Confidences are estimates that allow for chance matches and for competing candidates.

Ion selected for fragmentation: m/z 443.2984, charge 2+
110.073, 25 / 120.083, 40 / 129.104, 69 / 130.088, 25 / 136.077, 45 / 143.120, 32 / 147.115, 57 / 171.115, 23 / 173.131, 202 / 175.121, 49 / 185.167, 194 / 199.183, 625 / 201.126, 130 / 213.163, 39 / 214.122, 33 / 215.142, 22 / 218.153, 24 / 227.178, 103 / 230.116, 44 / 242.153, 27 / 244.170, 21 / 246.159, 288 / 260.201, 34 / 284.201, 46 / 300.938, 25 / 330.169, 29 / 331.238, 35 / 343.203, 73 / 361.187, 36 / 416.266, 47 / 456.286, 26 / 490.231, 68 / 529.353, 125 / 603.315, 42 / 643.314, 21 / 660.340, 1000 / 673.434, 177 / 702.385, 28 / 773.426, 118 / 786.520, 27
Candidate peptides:
1. VITQLIAK (99%)
Modifications: none; Theoretical neutral mass: 884.5695 Da; Error: +14.4 ppm; Intensity explained: 19%; Cleavages seen: 5 of 7; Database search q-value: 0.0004
Peak identities: 129.104: y1-H2O, 130.088: y1-NH3, 147.115: y1, 185.167: a2, 201.126: y2-NH3, 213.163: b2, 218.153: y2, 331.238: y3, 673.434: y6, 786.520: y7

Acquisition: The sample: material: bacterial cells; medium: meat simulation medium; time: exponential growth phase. Digest: trypsin. Mass spectrometer Q Exactive HF-X, fragmentation HCD.